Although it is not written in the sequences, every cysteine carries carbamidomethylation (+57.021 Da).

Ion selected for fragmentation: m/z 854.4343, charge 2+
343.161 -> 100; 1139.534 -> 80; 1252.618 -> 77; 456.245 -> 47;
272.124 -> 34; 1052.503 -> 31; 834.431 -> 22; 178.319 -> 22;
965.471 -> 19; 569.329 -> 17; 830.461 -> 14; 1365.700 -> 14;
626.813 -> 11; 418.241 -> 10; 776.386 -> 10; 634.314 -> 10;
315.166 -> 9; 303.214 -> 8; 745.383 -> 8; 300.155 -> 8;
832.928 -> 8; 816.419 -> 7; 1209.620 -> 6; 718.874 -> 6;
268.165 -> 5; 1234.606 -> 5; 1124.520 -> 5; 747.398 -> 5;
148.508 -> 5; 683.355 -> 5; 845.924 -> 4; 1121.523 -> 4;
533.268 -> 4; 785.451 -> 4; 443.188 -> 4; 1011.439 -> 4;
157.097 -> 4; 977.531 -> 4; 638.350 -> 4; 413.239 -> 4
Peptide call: [Carbamyl]-IDAILSSMSITDDRK
Reliability: 90%
PTMs: carbamylation on the N-terminus | Calculated monoisotopic mass: 1706.8509 Da | Mass error: +1.8 ppm | Share of listed intensity explained: 86% | Backbone bonds with an ion: 13 of 14 | Order not shown by the fragments: R14-K15
Peaks accounted for:
157.097	b1
272.124	b2
300.155	int. DAI
303.214	y2
315.166	a3
343.161	b3
413.239	int. DAIL
418.241	y3
456.245	b4
533.268	y4
569.329	b5
626.813	y11++
634.314	y5
638.350	b6-H2O
683.355	y12++
718.874	y13++
747.398	y6
776.386	y14++
816.419	y7-H2O
834.431	y7
845.924	parent-NH3++
965.471	y8
1052.503	y9
1121.523	y10-H2O
1139.534	y10
1234.606	y11-H2O
1252.618	y11
1365.700	y12

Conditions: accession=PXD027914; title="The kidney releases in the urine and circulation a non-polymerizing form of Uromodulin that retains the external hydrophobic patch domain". Conditions of this sample: organism: Homo sapiens; method: Orbitrap Fusion Lumos, trypsin digest, EThcD. Protease: trypsin. The spectra were recorded with HCD fragmentation.